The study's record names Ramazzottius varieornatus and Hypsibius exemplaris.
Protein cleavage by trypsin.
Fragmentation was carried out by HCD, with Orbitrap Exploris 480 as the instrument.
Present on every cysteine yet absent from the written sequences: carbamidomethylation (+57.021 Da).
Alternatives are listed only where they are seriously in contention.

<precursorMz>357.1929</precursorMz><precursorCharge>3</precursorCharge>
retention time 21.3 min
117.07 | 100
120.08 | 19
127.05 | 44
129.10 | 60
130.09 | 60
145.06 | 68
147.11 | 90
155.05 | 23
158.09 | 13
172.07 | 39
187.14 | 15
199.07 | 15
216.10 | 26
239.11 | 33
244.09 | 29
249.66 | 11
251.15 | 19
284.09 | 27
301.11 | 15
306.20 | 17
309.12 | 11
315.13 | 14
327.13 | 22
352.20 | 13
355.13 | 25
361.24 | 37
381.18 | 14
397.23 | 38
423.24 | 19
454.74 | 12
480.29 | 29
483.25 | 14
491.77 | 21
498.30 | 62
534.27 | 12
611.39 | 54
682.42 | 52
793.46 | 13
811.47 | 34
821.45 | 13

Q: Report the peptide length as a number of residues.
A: Residue count: 10.

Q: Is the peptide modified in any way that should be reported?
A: No modifications to list.

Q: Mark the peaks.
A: a2 117.07; b2-18 127.05; y1-18 129.10; y1-17 130.09; b2 145.06; y1 147.11; GN internal 172.07; NE-28 internal 216.10; HT internal 239.11; NE internal 244.09; y4^2 249.66; IH internal 251.15; GNE internal 301.11; y5^2 306.20; NEA internal 315.13; IHT internal 352.20; y3 361.24; y7-18^2 397.23; AIHT internal 423.24; y8-17^2 454.74; y4-18 480.29; y9-17^2 483.25; y9^2 491.77; y4 498.30; y5 611.39; y6 682.42; y7-18 793.46; y7 811.47

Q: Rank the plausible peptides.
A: SGNEAIHTIK
Probability: 99%
Next best: n/a